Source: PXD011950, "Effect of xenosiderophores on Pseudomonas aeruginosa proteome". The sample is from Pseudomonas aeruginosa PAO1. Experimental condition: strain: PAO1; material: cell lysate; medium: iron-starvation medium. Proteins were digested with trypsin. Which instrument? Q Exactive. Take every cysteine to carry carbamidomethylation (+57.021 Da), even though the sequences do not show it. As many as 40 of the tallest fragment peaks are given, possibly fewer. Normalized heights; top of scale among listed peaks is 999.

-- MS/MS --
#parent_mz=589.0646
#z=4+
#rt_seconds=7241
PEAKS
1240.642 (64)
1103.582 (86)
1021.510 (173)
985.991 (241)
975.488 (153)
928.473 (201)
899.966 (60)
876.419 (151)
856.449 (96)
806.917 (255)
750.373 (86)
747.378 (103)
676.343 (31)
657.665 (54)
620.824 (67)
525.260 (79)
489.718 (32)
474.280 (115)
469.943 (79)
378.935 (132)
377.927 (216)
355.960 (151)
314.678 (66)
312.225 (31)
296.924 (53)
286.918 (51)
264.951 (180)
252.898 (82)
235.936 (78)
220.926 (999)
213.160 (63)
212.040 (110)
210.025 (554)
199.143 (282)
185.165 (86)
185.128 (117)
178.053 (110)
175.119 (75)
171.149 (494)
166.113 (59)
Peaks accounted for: 171.15 = a2, 175.12 = y1, 185.13 = internal-LA, 185.17 = internal-VL-CO, 199.14 = b2, 213.16 = internal-VL, 312.23 = b3, 474.28 = y3, 525.26 = internal-MQHK, 620.82 = y10^2+, 657.67 = y17^3+, 676.34 = y11-NH3^2+, 747.38 = y6, 750.37 = y12^2+, 806.92 = y13^2+, 856.45 = y14^2+, 876.42 = y7, 899.97 = y15^2+, 928.47 = y16^2+, 975.49 = y8, 985.99 = y17^2+, 1021.51 = y18^2+, 1103.58 = y9, 1240.64 = y10
Suggested sequence: VVLADGSVLMQHKVETGDIWR
How sure: 99%
Calculated mass: 2352.2260 Da
Explained intensity: 52%
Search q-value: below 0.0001
Precursor neutral mass: 2352.229 Da
Stretches of unproven order: M10-Q11, T16-D18, I19-W20